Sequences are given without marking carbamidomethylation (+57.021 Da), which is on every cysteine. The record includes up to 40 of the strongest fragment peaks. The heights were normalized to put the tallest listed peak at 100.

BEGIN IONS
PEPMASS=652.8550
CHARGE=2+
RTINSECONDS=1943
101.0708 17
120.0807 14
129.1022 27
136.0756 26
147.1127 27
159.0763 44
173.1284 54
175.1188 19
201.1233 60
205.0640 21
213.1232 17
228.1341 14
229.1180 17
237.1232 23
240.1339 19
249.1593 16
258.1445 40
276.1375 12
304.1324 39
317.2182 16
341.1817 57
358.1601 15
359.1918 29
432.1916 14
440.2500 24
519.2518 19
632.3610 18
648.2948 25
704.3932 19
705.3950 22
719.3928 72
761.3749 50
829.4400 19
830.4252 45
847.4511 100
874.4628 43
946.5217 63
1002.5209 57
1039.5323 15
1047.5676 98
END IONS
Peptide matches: {"TGVTVQSSLDAVK": 0.99}
Elemental formula: C55H97N15O21 | Explained intensity: 65% | Backbone bonds with an ion: 8 of 12 | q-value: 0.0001 | Stretches of unproven order: T1-G2, S8-D10, A11-V12
Labelled peaks: 101.0708 is Q immonium, 129.1022 is y1-H2O, 147.1127 is y1, 159.0763 is b2, 173.1284 is internal VT-CO, 201.1233 is internal VT, 228.1341 is internal VQ, 229.1180 is internal LD, 240.1339 is b3-H2O, 258.1445 is b3, 317.2182 is y3, 341.1817 is b4-H2O, 359.1918 is b4, 440.2500 is b5-H2O, 632.3610 is y6, 719.3928 is y7, 829.4400 is y8-H2O, 830.4252 is y8-NH3, 847.4511 is y8, 946.5217 is y9, 1047.5676 is y10
Likely interfering peptide: M[Oxidation]GVQILEASADR (2+, m/z 653.33): 175.1188 is y1, 205.0640 is b2, 304.1324 is b3, 432.1916 is b4, 519.2518 is y5, 648.2948 is y6, 761.3749 is y7, 874.4628 is y8, 1002.5209 is y9

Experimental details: Digestion was done with trypsin. Fragmentation by HCD; spectra measured on Orbitrap Exploris 480.